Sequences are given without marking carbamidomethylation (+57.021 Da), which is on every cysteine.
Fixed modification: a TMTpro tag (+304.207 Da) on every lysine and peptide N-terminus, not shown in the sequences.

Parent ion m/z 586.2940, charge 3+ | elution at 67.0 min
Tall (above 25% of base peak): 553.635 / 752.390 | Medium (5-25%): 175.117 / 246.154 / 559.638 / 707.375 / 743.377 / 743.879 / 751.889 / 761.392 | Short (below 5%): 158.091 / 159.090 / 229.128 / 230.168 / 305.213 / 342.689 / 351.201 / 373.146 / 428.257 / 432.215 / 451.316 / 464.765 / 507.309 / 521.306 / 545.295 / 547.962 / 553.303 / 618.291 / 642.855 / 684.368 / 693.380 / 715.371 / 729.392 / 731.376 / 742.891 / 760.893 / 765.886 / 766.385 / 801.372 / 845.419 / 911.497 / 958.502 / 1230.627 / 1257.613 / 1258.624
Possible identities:
1. GNS[Phospho]RLNIWGEAR - almost certain, 99%
Modified residues: phosphorylation on S3; Formula: C66[13C]7H119N22[15N]2O24P; Monoisotopic mass: 1755.8742 Da; Precursor error: -8.0 ppm; Backbone bonds with an ion: 7 of 11; Neutral mass: 1755.860 Da; Order not shown by the fragments: G1-R4, G9-E10
Assigned peaks: {"p-H3PO4^3": 553.635, "y2": 246.154, "b10-H3PO4^2": 707.375, "y1": 175.117, "y5": 618.291, "W immonium": 159.090, "b4-H3PO4^2": 351.201, "y6": 731.376, "y1-NH3": 158.091, "b11-H3PO4^2": 742.891, "y8": 958.502, "y4": 432.215, "y7": 845.419, "y2-NH3": 229.128, "b9-H3PO4^2": 642.855, "b6-H3PO4^2": 464.765, "b3-H3PO4": 545.295, "cleaved tag": 305.213, "b7-H3PO4^2": 521.306, "internal-WGE": 373.146}

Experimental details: Species in the dataset: Homo sapiens and Bos taurus. Conditions of this sample: strain: Expi293; material: cell line tryptic peptides; treatment: pooled quench conditions; extract: phosphopeptide enriched (Zr IMAC); pooled channels: Tris, hydroxylamine, methylamine quench. Enzyme used for proteolysis: trypsin. The measurements used Orbitrap Ascend as the mass spectrometer and HCD for fragmentation.